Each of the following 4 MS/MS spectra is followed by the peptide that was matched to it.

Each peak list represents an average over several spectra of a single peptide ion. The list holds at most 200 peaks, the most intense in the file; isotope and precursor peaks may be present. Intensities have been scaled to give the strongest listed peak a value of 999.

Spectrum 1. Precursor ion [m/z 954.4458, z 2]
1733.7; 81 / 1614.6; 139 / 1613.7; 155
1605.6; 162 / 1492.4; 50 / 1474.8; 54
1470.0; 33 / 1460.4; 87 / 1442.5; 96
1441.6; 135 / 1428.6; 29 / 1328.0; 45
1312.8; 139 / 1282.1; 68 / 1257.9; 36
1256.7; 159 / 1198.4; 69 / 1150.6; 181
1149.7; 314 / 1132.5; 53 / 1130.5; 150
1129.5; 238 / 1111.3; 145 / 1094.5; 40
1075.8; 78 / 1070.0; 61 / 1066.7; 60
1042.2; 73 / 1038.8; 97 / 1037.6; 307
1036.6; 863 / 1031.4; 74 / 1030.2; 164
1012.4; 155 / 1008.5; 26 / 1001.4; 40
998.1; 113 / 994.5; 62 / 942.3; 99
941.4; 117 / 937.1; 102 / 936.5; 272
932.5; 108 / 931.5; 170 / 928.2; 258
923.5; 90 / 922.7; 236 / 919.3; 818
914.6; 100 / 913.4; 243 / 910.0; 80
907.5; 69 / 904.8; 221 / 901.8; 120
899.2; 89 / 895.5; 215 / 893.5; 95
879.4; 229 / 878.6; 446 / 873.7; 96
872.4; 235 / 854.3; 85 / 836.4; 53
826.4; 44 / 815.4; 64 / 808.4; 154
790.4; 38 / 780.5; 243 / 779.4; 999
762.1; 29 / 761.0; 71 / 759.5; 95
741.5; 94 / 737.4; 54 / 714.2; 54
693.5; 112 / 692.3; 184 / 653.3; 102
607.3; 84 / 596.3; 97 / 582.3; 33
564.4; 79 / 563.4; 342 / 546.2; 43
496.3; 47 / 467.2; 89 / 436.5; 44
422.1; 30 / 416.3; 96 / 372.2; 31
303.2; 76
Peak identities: y2 (303.2); y3 (416.3); b4 (467.2); y4-NH3 (546.2); y4 (563.4); y4 13C (564.4); b5 (596.3); y5 (692.3); b6 (759.5); y6 (779.4); y6 13C (780.5); b7-H2O (854.3); b7 (872.4); y7 (878.6); y7 13C (879.4); y8-H2O or a8 (931.5); b8-H2O (941.4); b9-H2O (1012.4); y9 (1036.6); y9 13C (1037.6); b10 (1129.5); b10 13C (1130.5); y10-NH3 (1132.5); y10 (1149.7); y10 13C (1150.6); b11-H2O (1198.4); y11 (1312.8); y12 (1441.6); y12 13C (1442.5); b13-H2O (1474.8); b14 (1605.6); y14 (1613.7); y14 13C (1614.6); b15 (1733.7)
Rank 1: FM[Oxidation]GDEYLSAVSEFIQR, 99%
Mods: oxidation on M2; Monoisotopic mass: 1906.8771 Da; Order not fixed by the main ion series: F1-M2, G3-D4, S8-A9

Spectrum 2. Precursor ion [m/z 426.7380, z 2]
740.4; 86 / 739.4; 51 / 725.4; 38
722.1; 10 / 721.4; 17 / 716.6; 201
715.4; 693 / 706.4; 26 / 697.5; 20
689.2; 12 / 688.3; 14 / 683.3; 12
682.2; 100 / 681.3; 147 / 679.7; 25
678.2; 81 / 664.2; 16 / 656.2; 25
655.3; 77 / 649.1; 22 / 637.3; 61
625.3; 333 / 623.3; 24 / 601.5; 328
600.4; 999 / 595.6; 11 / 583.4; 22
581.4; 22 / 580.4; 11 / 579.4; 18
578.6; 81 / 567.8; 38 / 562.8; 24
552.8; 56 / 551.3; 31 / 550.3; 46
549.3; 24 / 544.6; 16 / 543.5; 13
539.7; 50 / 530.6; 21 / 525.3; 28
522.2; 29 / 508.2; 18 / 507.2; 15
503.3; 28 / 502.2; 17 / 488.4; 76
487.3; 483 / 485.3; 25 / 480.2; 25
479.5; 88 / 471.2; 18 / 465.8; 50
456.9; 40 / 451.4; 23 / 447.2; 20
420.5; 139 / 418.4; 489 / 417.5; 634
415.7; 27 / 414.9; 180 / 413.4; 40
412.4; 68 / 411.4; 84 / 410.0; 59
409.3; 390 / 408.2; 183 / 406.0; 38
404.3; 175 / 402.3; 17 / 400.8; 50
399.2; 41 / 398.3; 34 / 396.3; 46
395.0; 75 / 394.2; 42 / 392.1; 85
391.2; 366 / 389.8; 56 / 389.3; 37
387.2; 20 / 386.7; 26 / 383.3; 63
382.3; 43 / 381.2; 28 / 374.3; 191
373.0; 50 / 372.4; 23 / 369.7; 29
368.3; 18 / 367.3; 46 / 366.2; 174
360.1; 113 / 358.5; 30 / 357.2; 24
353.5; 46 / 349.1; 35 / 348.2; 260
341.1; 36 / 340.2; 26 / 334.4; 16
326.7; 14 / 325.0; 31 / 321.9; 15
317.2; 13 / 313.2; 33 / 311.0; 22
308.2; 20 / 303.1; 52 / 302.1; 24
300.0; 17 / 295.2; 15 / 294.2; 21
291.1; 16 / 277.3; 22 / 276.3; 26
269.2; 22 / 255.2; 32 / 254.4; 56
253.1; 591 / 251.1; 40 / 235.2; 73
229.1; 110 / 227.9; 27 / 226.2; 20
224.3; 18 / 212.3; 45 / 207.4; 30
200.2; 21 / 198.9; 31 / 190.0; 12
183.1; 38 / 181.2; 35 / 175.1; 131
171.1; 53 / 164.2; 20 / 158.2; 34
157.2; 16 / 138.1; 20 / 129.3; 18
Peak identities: y1 (175.1); b2 (253.1); y2 (303.1); b3-H2O (348.2); y3-NH3 (357.2); b3 (366.2); b3 13C (367.3); y3 (374.3); prec-H2O^2+ (417.5); y4 (487.3); y4 13C (488.4); b5 (550.3); y5-NH3 (583.4); y5 (600.4); y5 13C (601.5); y6 (715.4); y6 13C (716.6)
Rank 1: HDILAQR, 99%
Mods: none; Monoisotopic mass: 851.4613 Da; Order not fixed by the main ion series: none

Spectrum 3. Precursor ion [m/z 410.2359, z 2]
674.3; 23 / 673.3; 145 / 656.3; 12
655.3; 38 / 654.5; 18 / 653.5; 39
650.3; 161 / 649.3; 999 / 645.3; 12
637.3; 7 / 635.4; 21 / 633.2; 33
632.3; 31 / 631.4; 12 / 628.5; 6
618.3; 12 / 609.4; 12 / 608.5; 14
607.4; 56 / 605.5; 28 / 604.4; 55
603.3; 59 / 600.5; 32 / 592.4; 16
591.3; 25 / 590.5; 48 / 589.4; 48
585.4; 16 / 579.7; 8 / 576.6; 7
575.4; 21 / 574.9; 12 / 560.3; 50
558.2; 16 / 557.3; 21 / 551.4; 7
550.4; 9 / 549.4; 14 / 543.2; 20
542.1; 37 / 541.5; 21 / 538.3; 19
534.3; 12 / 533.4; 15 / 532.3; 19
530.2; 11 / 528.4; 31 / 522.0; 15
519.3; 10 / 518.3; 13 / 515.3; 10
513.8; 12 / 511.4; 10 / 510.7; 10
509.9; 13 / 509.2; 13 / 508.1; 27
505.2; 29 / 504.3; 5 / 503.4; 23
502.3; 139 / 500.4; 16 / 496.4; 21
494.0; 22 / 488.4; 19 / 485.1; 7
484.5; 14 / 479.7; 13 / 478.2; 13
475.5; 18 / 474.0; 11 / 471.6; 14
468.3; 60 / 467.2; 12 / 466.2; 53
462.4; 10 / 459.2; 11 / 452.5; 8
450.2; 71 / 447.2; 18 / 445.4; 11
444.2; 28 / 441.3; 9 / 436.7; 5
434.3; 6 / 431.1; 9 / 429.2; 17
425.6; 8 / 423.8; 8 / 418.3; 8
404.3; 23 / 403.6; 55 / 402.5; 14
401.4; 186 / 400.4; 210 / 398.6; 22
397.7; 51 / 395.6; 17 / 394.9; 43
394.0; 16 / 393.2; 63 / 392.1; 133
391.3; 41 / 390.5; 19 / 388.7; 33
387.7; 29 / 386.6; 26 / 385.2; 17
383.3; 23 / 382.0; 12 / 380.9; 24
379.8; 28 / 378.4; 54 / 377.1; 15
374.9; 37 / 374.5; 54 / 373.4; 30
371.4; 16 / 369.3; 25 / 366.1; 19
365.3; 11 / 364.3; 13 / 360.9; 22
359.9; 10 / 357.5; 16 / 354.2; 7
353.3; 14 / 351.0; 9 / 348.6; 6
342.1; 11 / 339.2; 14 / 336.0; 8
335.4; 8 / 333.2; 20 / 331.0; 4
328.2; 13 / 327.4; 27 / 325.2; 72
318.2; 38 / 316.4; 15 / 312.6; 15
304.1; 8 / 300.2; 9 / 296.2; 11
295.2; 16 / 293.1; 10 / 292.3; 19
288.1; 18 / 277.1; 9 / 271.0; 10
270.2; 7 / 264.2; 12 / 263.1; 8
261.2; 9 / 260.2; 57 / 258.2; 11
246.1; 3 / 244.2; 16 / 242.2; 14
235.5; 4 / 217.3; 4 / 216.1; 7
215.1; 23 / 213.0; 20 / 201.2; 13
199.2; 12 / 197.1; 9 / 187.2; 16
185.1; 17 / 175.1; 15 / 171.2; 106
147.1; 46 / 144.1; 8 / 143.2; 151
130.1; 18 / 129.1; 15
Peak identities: a2 (143.2); y1 (147.1); b2 (171.2); y2 (260.2); b3 (318.2); y4 (502.3); y4 13C (503.4); b5 (560.3); y5-NH3 (632.3); y5 (649.3); y5 13C (650.3); b6-H2O (655.3); b6-H2O 13C (656.3); b6 (673.3); b6 13C (674.3)
Rank 1: GIM[Oxidation]ELLK, 99%
Mods: oxidation on M3; Monoisotopic mass: 818.4572 Da; Order not fixed by the main ion series: G1-I2, E4-L5

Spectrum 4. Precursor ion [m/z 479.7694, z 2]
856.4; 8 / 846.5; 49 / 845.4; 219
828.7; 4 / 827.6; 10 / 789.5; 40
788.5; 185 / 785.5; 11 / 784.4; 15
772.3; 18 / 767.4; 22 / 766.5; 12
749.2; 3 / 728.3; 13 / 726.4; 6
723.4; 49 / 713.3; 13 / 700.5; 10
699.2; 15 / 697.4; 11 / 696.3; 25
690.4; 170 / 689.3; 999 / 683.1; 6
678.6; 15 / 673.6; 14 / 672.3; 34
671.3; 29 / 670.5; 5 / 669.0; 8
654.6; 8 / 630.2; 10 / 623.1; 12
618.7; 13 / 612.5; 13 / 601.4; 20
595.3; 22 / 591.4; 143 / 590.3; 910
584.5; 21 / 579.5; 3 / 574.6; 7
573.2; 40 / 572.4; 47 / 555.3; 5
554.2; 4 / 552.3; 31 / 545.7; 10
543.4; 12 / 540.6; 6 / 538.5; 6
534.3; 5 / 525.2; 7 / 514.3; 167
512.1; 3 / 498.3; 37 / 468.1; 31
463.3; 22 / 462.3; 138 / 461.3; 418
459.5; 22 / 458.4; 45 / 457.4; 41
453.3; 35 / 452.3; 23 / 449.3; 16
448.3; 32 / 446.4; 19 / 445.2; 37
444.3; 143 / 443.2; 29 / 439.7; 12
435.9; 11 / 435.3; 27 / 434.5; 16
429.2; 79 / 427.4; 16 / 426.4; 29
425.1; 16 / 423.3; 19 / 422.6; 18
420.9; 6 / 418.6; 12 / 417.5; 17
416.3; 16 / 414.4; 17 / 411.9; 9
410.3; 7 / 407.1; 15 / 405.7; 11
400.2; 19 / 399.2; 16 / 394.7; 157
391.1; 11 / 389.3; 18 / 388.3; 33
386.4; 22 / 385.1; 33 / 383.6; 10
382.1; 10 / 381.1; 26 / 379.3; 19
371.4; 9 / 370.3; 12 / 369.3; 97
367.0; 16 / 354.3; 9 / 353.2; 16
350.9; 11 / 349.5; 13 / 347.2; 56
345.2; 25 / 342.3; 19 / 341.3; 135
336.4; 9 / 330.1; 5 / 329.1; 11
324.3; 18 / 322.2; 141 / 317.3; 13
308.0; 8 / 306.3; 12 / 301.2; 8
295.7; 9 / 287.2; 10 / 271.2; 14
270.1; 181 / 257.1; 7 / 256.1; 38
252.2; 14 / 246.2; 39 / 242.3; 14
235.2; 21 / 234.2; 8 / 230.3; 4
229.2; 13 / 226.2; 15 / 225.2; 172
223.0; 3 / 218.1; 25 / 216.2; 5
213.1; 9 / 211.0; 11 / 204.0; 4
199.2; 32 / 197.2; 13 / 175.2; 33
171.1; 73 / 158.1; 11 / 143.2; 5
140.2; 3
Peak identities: b2 (171.1); y1 (175.2); y2 (246.2); b3 (270.1); a4 (341.3); y3 (347.2); b4 (369.3); b4 13C (370.3); y7^2+ (394.7); y4-H2O (443.2); y4-NH3 (444.3); y4-NH3 13C (445.2); y4 (461.3); y4 13C (462.3); b5 (498.3); y5-H2O (572.4); y5 (590.3); y5 13C (591.4); b6-NH3 (595.3); y6-H2O (671.3); y6-NH3 (672.3); y6 (689.3); y6 13C (690.4); b7-NH3 (696.3); b7-NH3 13C (697.4); b8-NH3 (767.4); y7 (788.5); y7 13C (789.5); y8 (845.4); y8 13C (846.5)
Rank 1: IGVVENTAR, 99%
Mods: none; Monoisotopic mass: 957.5243 Da; Order not fixed by the main ion series: none

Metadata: The sample under study is from Schizosaccharomyces pombe. Spectra were acquired by CID fragmentation. The fragment scans are low resolution (about ±0.5 m/z).